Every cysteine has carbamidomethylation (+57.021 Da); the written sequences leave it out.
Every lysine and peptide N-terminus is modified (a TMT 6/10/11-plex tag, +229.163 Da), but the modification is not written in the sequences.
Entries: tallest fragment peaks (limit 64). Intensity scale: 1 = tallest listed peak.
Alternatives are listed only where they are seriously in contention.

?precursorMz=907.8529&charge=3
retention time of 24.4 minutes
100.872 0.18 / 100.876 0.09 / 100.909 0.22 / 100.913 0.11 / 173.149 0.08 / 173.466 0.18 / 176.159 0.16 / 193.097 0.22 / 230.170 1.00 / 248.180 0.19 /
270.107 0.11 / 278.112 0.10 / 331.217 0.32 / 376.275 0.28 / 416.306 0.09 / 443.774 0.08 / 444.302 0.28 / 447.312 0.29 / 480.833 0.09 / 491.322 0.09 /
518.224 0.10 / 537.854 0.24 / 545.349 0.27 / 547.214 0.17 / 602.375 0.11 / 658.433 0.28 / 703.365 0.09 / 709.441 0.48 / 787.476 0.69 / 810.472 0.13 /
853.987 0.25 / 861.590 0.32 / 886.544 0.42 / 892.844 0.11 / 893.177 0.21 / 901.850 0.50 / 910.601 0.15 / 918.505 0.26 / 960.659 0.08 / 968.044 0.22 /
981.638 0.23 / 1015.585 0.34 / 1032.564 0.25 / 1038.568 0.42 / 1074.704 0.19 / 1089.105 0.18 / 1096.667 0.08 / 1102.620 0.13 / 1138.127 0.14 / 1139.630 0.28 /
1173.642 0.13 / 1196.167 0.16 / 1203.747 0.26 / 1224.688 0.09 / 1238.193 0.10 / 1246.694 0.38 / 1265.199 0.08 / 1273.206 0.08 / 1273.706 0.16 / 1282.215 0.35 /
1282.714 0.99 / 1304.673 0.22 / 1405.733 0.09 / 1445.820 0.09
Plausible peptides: not identified

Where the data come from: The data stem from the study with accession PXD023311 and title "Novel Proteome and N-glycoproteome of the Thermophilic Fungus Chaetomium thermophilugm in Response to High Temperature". The sample was obtained from Thermochaetoides thermophila. Protein digestion was performed with trypsin. The peptide ions were fragmented by HCD; the mass spectrometer was Q Exactive Plus.